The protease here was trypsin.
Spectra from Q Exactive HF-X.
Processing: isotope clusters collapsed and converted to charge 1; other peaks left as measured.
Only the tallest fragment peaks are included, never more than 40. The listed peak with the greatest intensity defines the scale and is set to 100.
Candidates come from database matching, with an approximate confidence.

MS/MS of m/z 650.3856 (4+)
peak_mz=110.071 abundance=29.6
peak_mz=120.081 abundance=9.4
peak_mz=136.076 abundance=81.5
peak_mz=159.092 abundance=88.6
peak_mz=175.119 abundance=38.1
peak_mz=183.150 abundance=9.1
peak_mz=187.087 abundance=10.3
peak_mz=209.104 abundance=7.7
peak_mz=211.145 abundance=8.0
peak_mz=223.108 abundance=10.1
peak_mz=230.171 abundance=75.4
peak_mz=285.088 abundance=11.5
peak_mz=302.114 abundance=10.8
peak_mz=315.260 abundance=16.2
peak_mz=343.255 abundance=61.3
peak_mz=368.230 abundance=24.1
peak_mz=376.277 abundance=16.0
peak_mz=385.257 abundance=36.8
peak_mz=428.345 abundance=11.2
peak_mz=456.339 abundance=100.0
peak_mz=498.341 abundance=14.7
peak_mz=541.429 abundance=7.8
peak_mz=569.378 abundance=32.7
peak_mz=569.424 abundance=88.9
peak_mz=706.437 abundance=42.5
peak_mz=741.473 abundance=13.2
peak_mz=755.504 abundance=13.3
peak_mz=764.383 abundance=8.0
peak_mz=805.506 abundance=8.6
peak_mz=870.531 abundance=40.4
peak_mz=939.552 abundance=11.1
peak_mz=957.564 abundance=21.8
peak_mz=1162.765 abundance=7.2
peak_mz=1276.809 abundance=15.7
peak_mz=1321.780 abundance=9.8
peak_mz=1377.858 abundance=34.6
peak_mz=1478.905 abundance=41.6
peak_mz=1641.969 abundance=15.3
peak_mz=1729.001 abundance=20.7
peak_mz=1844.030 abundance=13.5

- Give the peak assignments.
  m/z 175.12: y1+ +R
m/z 385.26: y3+ +PL
m/z 498.34: y4+ +I
m/z 569.38: y5+ +A
m/z 706.44: y6+ +H
m/z 805.51: y7+ +V
m/z 1162.77: y8+ +K(tmt)
m/z 1276.81: y9+ +N
m/z 1377.86: y10+ +T
m/z 1478.91: y11+ +T
m/z 1641.97: y12+ +Y
m/z 1729.00: y13+ +S
m/z 1844.03: y14+ +D
m/z 343.26: b1+ +(tmt)-L
m/z 456.34: b2+ +I
m/z 569.42: b3+ +I
m/z 755.50: b4+ +W
m/z 870.53: b5+ +D
m/z 957.56: b6+ +S
m/z 368.23: y3-NH3+
m/z 939.55: b6-H2O+
m/z 315.26: a1+
m/z 428.35: a2+
m/z 541.43: a3+
m/z 183.15: internal IP-CO
m/z 209.10: internal HA
m/z 211.15: internal IP
m/z 302.11: internal WD
m/z 110.07: H immonium
m/z 136.08: Y immonium
m/z 159.09: W immonium
m/z 230.17: intact tag

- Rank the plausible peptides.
  (tmt)-LIIWDSYTTNK(tmt)VHAIPLR
Match probability: 99%

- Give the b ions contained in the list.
  b1, b2, b3, b4, b5 and b6.

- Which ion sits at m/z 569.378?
  What appears at m/z 569.378 is y5+, namely the last 5 residues (AIPLR), charge 1+.